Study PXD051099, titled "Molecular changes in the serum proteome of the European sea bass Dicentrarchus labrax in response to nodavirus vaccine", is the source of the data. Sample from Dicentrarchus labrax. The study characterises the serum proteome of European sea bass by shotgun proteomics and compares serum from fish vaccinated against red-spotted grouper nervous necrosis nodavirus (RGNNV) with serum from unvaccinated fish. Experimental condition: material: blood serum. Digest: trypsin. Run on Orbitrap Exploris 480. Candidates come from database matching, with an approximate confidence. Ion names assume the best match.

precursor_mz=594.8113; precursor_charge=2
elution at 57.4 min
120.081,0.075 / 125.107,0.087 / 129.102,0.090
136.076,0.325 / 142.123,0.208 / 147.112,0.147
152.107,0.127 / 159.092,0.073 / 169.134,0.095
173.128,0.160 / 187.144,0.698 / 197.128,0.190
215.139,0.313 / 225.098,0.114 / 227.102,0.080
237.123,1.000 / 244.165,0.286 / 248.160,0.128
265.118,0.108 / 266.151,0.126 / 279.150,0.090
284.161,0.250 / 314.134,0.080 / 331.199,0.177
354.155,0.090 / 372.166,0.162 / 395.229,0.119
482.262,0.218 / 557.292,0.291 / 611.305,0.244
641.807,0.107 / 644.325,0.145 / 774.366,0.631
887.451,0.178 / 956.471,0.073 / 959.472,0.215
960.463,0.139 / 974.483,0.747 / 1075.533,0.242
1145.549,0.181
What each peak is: 147.112: y1; 248.160: y2; 395.229: y3; 482.262: y4; 611.305: y5; 774.366: y6; 887.451: y7; 974.483: y8; 1075.533: y9; 215.139: b2; 129.102: y1-H2O; 956.471: y8-H2O; 197.128: b2-H2O; 284.161: b3-H2O; 187.144: a2; 120.081: F immonium; 136.076: Y immonium
Candidates, best first:
1) LTSLYESFTK | 0.99
Precursor mass error: +0.5 ppm
Explained intensity: 53%
Bond coverage: 9 of 9
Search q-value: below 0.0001
Species: Dicentrarchus labrax
Measured neutral mass: 1187.608 Da
Order not fixed by the main ion series: none
Apparently also in the isolation window: TYFSHWSDLSPESPK, charge 3, m/z 594.28; its peaks: 244.165: y2; 265.118: b2; 331.199: y3; 557.292: y5; 644.325: y6; 959.472: y9; 1145.549: y10